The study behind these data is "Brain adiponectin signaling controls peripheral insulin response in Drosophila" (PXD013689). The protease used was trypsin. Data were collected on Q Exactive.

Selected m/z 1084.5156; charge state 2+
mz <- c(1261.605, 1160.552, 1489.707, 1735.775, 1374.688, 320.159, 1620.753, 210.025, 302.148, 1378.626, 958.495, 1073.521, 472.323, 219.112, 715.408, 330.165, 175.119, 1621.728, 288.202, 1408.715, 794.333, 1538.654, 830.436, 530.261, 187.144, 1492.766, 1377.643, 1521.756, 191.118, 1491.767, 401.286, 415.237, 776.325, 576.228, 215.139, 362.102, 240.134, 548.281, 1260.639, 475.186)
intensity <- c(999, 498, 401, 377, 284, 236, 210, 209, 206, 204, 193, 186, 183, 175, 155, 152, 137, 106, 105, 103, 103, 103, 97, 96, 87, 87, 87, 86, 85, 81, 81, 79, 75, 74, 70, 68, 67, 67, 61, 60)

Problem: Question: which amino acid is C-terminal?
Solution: Arginine (R)

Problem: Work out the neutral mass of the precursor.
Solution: It is 2167.017 Da, since (m/z − 1.00728) × 2 gives that value.

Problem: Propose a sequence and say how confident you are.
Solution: AFTIDMDITSDQDQDAIIR
Est. probability: 99%

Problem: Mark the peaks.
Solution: 1261.605 is y11, 1160.552 is y10, 1489.707 is y13, 1735.775 is y15, 1374.688 is y12, 320.159 is b3, 1620.753 is y14, 302.148 is b3-18, 958.495 is y8, 1073.521 is y9, 472.323 is y4, 219.112 is b2, 715.408 is y6, 330.165 is internal TID, 175.119 is y1, 288.202 is y2, 794.333 is b7, 830.436 is y7, 530.261 is b5-18, 187.144 is internal TI-28, 191.118 is a2, 401.286 is y3, 415.237 is b4-18, 776.325 is b7-18, 215.139 is internal TI, 362.102 is internal DMD, 475.186 is internal IDMD

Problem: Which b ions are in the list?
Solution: b2, b3 and b7.

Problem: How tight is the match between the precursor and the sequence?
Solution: +2.9 ppm, based on a calculated m/z of 1084.5124.

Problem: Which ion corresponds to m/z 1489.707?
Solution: Assignment for m/z 1489.707: y13, i.e. the last 13 residues (DITSDQDQDAIIR), charge 1+.